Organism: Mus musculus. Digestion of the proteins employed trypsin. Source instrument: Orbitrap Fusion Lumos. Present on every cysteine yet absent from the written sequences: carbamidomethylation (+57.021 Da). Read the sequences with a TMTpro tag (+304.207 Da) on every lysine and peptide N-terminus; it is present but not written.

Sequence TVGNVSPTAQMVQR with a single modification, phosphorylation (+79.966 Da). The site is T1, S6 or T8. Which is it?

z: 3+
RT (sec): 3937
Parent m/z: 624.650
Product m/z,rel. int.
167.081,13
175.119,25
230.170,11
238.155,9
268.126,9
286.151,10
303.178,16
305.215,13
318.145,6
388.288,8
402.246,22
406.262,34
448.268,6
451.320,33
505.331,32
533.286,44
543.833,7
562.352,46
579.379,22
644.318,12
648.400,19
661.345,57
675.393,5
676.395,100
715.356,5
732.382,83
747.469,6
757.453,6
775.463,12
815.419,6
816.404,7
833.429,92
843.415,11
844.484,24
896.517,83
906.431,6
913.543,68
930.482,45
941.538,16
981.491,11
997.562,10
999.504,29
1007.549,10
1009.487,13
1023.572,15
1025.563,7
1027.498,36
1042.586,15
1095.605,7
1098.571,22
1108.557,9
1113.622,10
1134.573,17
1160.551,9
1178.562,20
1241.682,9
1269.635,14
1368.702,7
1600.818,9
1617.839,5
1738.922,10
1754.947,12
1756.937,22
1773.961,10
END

The modified site is S6, giving TVGNVS[Phospho]PTAQMVQR. When tested against y7 at 833.429 and y8 at 930.482, the placement at S6 holds and the placement at T8 does not. ion(s): b1 at 406.262, b3 at 562.352 and b4 at 676.395 | fits: S6 | does not fit: T1.

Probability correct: 99%
Annotated peaks: y1 = 175.119, y2-NH3 = 286.151, y2 = 303.178, cleaved tag = 305.215, y3 = 402.246, b1 = 406.262, b2 = 505.331, y4 = 533.286, b3 = 562.352, y5-NH3 = 644.318, a4 = 648.400, y5 = 661.345, b4 = 676.395, y6-NH3 = 715.356, y6 = 732.382, a5 = 747.469, b5-H2O = 757.453, b5 = 775.463, y7-H2O = 815.419, y7-NH3 = 816.404, y7 = 833.429, b6-H3PO4 = 844.484, y8 = 930.482, b7-H3PO4 = 941.538, y9-H3PO4 = 999.504, b8-H3PO4 = 1042.586, y10-H3PO4 = 1098.571, b9-H3PO4 = 1113.622, b10-H3PO4 = 1241.682, y12-H3PO4 = 1269.635, y13-H3PO4 = 1368.702